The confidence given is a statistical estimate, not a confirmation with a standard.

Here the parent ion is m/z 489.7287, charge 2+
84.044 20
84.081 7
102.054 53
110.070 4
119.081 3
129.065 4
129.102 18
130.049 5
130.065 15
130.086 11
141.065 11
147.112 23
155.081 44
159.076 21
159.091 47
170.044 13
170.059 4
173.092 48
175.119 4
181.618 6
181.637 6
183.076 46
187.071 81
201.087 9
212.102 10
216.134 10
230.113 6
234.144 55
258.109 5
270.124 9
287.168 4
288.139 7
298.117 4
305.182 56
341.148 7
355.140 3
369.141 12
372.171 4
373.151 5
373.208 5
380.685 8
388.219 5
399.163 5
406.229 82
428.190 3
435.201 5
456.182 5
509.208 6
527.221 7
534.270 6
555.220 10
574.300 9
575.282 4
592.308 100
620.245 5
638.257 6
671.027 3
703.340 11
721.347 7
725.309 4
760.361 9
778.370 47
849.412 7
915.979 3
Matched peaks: {"imm. E-H2O": 84.044, "imm. K-NH3": 84.081, "a1": 102.054, "AG internal": 129.065, "y1-H2O": 129.102, "y1-NH3": 130.086, "AS-H2O internal": 141.065, "y1": 147.112, "AS internal": 159.076, "imm. W": 159.091, "a2": 173.092, "b2-H2O": 183.076, "GE internal": 187.071, "b2": 201.087, "y2-H2O": 216.134, "a3": 230.113, "y2": 234.144, "b3": 258.109, "y3-H2O": 287.168, "y3": 305.182, "GEW-H2O internal": 355.140, "b4-H2O": 369.141, "GEW internal": 373.151, "y7-H2O 2+": 380.685, "y4-H2O": 388.219, "y4": 406.229, "b5-H2O": 555.220, "y5-H2O": 574.300, "y5-NH3": 575.282, "y5": 592.308, "y6-H2O": 703.340, "y6": 721.347, "y7-H2O": 760.361, "y7": 778.370, "y8": 849.412}
Plausible peptides:
  EAGEWTASK 0.99
Chemical formula: C42H63N11O16
Calculated monoisotopic mass: 977.4454 Da
Intensity explained: 80%
Bond coverage: 8 of 8
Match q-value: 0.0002
Observed mass: 977.443 Da

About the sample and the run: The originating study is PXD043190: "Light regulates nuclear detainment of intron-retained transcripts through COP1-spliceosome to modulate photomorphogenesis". The origin of the sample is Arabidopsis thaliana. Experimental condition: genotype: DCS3 overexpression (HA tag); treatment: immunoprecipitation bait DCS3 (HA tag). Digestion: trypsin. The peptide ions were fragmented by HCD; the mass spectrometer was Orbitrap Fusion.